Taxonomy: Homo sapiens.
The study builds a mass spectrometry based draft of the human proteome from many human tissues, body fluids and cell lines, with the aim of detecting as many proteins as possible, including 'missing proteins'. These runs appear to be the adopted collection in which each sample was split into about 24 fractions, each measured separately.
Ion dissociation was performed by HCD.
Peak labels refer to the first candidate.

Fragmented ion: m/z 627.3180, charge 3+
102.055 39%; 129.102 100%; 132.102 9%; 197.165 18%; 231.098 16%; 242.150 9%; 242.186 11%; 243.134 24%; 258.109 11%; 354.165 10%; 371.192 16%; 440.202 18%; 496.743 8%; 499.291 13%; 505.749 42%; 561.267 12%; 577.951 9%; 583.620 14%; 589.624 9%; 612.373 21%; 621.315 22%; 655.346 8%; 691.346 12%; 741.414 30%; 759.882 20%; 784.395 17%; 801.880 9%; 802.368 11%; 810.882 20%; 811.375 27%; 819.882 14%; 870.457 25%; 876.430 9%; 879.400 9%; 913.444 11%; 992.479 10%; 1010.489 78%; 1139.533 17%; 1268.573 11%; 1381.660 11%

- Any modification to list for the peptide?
  Nope.

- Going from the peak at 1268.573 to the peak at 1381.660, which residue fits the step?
  Spacing 113.087 -> leucine or isoleucine (L/I), residue mass 113.084.

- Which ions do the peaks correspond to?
  imm(E) = 102.055; y1 = 132.102; internal TE = 231.098; internal IQ = 242.150; b2 = 242.186; y2-H2O = 243.134; internal QE = 258.109; internal IQE = 371.192; y8-H2O++ = 496.743; b4 = 499.291; y8++ = 505.749; y9-H2O++ = 561.267; b5 = 612.373; p-H2O+++ = 621.315; y5 = 655.346; b11++ = 691.346; b6 = 741.414; b12++ = 759.882; y6 = 784.395; y13-H2O++ = 810.882; y13-NH3++ = 811.375; y13++ = 819.882; b7 = 870.457; y14++ = 876.430; y7 = 913.444; y8-H2O = 992.479; y8 = 1010.489; y9 = 1139.533; y10 = 1268.573; y11 = 1381.660

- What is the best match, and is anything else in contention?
  KIQELEEPEERHTEL, firm, 99%

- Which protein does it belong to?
  Cocaine esterase (CES2, O00748), residues 545 to 559.

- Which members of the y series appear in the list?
  y1, y5, y6, y7, y8, y9, y10, y11, y13 and y14.

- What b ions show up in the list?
  b2, b4, b5, b6, b7, b11 and b12.

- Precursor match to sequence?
  Against the calculated m/z of 627.3181, the error is -0.1 ppm.